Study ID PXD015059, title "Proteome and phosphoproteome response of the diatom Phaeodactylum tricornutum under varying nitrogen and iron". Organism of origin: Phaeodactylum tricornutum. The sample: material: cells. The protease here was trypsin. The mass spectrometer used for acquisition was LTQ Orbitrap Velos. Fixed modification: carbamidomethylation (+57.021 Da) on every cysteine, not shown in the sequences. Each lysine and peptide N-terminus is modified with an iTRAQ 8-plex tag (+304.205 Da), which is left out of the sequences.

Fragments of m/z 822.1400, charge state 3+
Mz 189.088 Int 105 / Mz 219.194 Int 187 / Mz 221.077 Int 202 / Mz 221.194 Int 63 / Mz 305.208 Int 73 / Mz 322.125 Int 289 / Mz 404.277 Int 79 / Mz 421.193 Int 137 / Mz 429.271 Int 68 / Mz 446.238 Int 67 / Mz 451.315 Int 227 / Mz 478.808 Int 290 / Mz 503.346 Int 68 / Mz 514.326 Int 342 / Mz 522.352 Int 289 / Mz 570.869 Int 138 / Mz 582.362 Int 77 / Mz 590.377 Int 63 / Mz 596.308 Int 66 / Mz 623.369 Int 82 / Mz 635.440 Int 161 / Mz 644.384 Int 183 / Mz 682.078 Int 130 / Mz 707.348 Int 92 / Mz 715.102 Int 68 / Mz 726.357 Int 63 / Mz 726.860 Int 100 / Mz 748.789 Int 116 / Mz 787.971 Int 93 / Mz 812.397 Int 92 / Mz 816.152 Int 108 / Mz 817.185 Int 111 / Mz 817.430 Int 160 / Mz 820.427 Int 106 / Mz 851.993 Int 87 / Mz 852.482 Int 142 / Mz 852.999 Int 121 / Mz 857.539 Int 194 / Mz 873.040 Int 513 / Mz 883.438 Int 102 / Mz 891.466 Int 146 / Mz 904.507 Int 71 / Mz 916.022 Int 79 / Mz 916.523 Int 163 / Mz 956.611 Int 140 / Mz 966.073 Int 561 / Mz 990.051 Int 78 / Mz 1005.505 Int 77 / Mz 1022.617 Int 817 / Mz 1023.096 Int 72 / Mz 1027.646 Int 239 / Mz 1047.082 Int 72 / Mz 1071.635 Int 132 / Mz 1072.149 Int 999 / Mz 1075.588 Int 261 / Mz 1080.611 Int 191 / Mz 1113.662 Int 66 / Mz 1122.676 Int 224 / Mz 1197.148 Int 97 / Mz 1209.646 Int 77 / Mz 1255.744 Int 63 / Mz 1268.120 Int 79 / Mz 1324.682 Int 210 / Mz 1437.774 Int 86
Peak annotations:
ion	m/z
internal TS	189.088
y2	221.077
y3	322.125
b1	404.277
y4	421.193
b2	503.346
b3	590.377
b6	857.539
b12++	873.040
b7	956.611
b14++	966.073
b15++	1022.617
b8	1027.646
b16++	1072.149
b17-H2O++	1113.662
b17++	1122.676
y9	1209.646
b10	1255.744
y10	1324.682
y11	1437.774
Call: VVSPLGVAIDGKGEIVTSD (near certain)
Modified residues: only the fixed ones
Chemical formula: C95[13C]14H186N26[15N]2O35
Mass error: -2.6 ppm
Bonds covered: 13 of 18
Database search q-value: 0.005
From protein: ATP synthase subunit alpha, chloroplastic (atpA, A0T0F1)
Residues: 108-126
Organism: Phaeodactylum tricornutum
Neutral mass: 2463.398 Da
Order not shown by the fragments: P4-G6, G11-K12, G13-E14, S18-D19